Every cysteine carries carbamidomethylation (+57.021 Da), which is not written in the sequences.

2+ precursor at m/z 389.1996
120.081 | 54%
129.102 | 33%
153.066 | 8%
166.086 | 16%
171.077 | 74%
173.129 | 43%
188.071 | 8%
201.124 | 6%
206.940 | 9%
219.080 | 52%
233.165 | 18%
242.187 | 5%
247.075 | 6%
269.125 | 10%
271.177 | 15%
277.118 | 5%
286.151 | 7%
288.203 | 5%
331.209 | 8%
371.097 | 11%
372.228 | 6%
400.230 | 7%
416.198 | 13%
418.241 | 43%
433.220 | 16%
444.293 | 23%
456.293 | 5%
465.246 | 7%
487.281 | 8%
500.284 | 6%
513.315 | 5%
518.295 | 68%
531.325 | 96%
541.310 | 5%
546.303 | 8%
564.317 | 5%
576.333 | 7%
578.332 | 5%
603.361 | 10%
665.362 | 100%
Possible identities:
1. DMSGVRL - 95%
Mods: none; Backbone bonds with an ion: 3 of 6; Protein: WD repeat-containing protein 37 (WDR37, Q9Y2I8); Residues: 436-442; Taxon: Homo sapiens; Precursor neutral mass: 776.385 Da
Interpreted peaks:
120.081 | 54% ?
129.102 | 33% ?
153.066 | 8% ?
166.086 | 16% ?
171.077 | 74% ?
173.129 | 43% ?
188.071 | 8% ?
201.124 | 6% ?
206.940 | 9% ?
219.080 | 52% a2
233.165 | 18% ?
242.187 | 5% ?
247.075 | 6% b2
269.125 | 10% ?
271.177 | 15% y2-NH3
277.118 | 5% ?
286.151 | 7% ?
288.203 | 5% y2
331.209 | 8% ?
371.097 | 11% ?
372.228 | 6% ?
400.230 | 7% internal-SGVR
416.198 | 13% ?
418.241 | 43% ?
433.220 | 16% ?
444.293 | 23% y4
456.293 | 5% ?
465.246 | 7% ?
487.281 | 8% ?
500.284 | 6% ?
513.315 | 5% y5-H2O
518.295 | 68% ?
531.325 | 96% y5
541.310 | 5% ?
546.303 | 8% ?
564.317 | 5% ?
576.333 | 7% ?
578.332 | 5% ?
603.361 | 10% ?
665.362 | 100% ?

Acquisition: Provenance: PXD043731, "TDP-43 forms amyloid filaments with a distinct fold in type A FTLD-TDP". The biological material was derived from Homo sapiens. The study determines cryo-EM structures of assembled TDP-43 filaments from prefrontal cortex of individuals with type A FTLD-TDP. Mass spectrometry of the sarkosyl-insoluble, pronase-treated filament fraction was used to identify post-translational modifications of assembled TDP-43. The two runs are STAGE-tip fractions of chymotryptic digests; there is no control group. Proteolysis: chymotrypsin. The fragmentation method was HCD, and the measurements were made on Orbitrap Eclipse.